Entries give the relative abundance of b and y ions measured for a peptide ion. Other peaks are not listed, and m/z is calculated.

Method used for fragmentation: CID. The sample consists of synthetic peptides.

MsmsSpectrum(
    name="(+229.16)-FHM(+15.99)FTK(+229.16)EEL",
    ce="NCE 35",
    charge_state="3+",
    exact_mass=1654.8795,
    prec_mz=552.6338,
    mz_values=[257.652, 331.170, 377.239, 404.704, 455.228, 498.284, 514.298, 571.802, 633.857, 661.333, 698.378, 747.445, 762.900, 848.493, 995.561],
    intensity_values=[136, 909, 136, 546, 182, 91, 1000, 227, 591, 91, 273, 318, 45, 454, 182],
    annotation=["b2²⁺", "b3²⁺", "b1", "b4²⁺", "b5²⁺", "y6²⁺", "b2", "y7²⁺", "b6²⁺", "b3", "b7²⁺", "y4", "b8²⁺", "y5", "y6"]
)

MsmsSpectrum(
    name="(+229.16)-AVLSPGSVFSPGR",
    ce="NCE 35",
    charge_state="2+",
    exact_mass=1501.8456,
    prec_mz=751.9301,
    mz_values=[301.207, 329.193, 400.276, 416.225, 513.360, 563.294, 600.392, 601.830, 662.362, 697.445, 754.466, 806.416, 841.498, 903.468, 940.567, 990.500, 1087.635, 1103.584, 1174.667, 1202.653, 1328.741],
    intensity_values=[450, 100, 660, 70, 630, 90, 700, 120, 100, 20, 20, 80, 110, 1000, 170, 750, 160, 640, 230, 400, 70],
    annotation=["b1", "y3", "b2", "y4", "b3", "y5", "b4", "y12²⁺", "y6", "b5", "b6", "y8", "b7", "y9", "b8", "y10", "b9", "y11", "b10", "y12", "b12"]
)

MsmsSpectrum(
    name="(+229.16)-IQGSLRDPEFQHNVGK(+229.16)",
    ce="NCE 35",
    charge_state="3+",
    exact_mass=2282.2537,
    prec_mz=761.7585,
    mz_values=[343.254, 376.276, 392.237, 433.297, 442.779, 456.267, 471.313, 500.293, 528.334, 529.801, 532.366, 548.819, 594.322, 613.341, 615.366, 642.849, 646.409, 686.875, 700.362, 728.450, 750.904, 778.413, 783.467, 819.433, 834.955, 876.455, 878.471, 884.552, 906.981, 911.526, 925.989, 954.500, 971.011, 999.578, 1058.594, 1225.674, 1284.690, 1372.742, 1500.801],
    intensity_values=[151, 198, 105, 419, 70, 23, 105, 791, 47, 116, 337, 12, 58, 244, 81, 1000, 442, 35, 58, 151, 256, 47, 198, 384, 23, 477, 35, 47, 128, 70, 256, 128, 546, 640, 174, 47, 395, 35, 81],
    annotation=["b1", "y1", "y5²⁺", "y2", "b6²⁺", "y6²⁺", "b2", "b7²⁺", "b3", "y7²⁺", "y3", "b8²⁺", "y8²⁺", "b9²⁺", "b4", "y9²⁺", "y4", "b10²⁺", "y10²⁺", "b5", "b11²⁺", "y11²⁺", "y5", "b12²⁺", "y12²⁺", "b13²⁺", "y13²⁺", "b6", "y14²⁺", "y6", "b14²⁺", "b15²⁺", "y15²⁺", "b7", "y7", "b9", "y9", "b10", "b11"]
)

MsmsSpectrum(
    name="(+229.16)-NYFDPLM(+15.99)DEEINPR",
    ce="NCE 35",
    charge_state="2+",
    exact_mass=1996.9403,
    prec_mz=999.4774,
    mz_values=[344.213, 386.215, 499.299, 507.276, 628.341, 654.345, 672.809, 757.384, 769.372, 872.411, 979.509, 1126.544, 1229.583, 1241.571, 1344.610, 1370.614, 1491.678, 1499.656, 1612.740, 1654.742, 1726.783],
    intensity_values=[30, 10, 50, 60, 50, 60, 10, 200, 1000, 40, 20, 20, 550, 90, 30, 20, 20, 20, 10, 10, 20],
    annotation=["b1", "y3", "y4", "b2", "y5", "b3", "y11²⁺", "y6", "b4", "y7", "b6", "b7", "y10", "b8", "y11", "b9", "y12", "b10", "b11", "y13", "b12"]
)

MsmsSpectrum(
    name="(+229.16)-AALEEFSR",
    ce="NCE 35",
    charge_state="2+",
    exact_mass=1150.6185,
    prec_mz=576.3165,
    mz_values=[175.119, 262.151, 301.207, 372.244, 409.219, 485.328, 538.262, 614.371, 667.305, 743.414, 780.389, 851.426, 890.482, 977.514],
    intensity_values=[90, 20, 190, 220, 670, 250, 610, 740, 100, 1000, 160, 290, 310, 220],
    annotation=["y1", "y2", "b1", "b2", "y3", "b3", "y4", "b4", "y5", "b5", "y6", "y7", "b6", "b7"]
)

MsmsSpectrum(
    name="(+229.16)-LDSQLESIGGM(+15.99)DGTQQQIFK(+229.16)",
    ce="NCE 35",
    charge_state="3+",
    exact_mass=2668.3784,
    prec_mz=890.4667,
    mz_values=[343.254, 376.276, 446.776, 458.281, 510.806, 523.344, 545.313, 561.329, 589.840, 636.428, 647.354, 673.372, 720.871, 749.382, 764.487, 777.893, 786.456, 834.435, 877.951, 915.498, 942.472, 999.014, 1002.531, 1020.604, 1063.043, 1115.615, 1121.652, 1164.073, 1172.636, 1178.673, 1229.657, 1293.700, 1376.693, 1491.720, 1497.757, 1554.778, 1649.789, 1777.848],
    intensity_values=[99, 507, 70, 85, 42, 1000, 99, 42, 42, 479, 113, 85, 99, 225, 380, 493, 437, 240, 155, 704, 85, 70, 225, 155, 28, 789, 70, 141, 197, 70, 42, 113, 85, 85, 14, 70, 28, 42],
    annotation=["b1", "y1", "y5²⁺", "b2", "y6²⁺", "y2", "b3", "y7²⁺", "y8²⁺", "y3", "y9²⁺", "b4", "y10²⁺", "y11²⁺", "y4", "y12²⁺", "b5", "y13²⁺", "y14²⁺", "b6", "y15²⁺", "y16²⁺", "b7", "y6", "y17²⁺", "b8", "y7", "y19²⁺", "b9", "y8", "b10", "y9", "b11", "b12", "y11", "y12", "b14", "b15"]
)